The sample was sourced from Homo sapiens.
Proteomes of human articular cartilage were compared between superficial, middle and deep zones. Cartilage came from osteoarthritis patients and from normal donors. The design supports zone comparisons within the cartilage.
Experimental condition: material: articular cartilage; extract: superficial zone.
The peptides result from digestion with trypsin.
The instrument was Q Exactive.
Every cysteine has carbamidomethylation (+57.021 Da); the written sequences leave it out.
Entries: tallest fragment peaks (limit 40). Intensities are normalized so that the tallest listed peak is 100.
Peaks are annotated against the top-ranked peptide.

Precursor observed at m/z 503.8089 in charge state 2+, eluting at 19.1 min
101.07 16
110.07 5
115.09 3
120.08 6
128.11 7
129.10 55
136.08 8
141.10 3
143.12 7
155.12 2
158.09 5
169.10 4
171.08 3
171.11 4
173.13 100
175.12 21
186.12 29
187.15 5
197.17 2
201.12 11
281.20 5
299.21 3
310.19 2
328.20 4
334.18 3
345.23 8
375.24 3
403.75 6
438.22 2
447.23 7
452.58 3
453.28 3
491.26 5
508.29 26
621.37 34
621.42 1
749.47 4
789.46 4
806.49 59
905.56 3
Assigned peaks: 175.12 (y1 +R) | 345.23 (y3 +GI) | 508.29 (y4 +Y) | 621.37 (y5 +L) | 749.47 (y6 +K) | 375.24 (y6 2+) | 806.49 (y7 +G) | 403.75 (y7 2+) | 905.56 (y8 +V) | 453.28 (y8 2+) | 201.12 (b2 +TV) | 158.09 (y1-NH3) | 328.20 (y3-NH3) | 491.26 (y4-NH3) | 789.46 (y7-NH3) | 173.13 (a2) | 143.12 (int(GI-CO)) | 171.11 (int(GI)) | 186.12 (int(GK)) | 299.21 (int(GKL)) | 334.18 (int(LYG)) | 136.08 (Imm-Y)
Peptide: TVGKLYGIR
Conf.: very high, 99%
Modifications: none; Molecular formula: C46H79N13O12; Calculated monoisotopic mass: 1005.5971 Da; Share of listed intensity explained: 72%; Backbone bonds with an ion: 7 of 8; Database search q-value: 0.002; Source protein: Cartilage intermediate layer protein 1 (CILP, O75339); Position in protein: 980-988; Organism: Homo sapiens; Observed mass: 1005.603 Da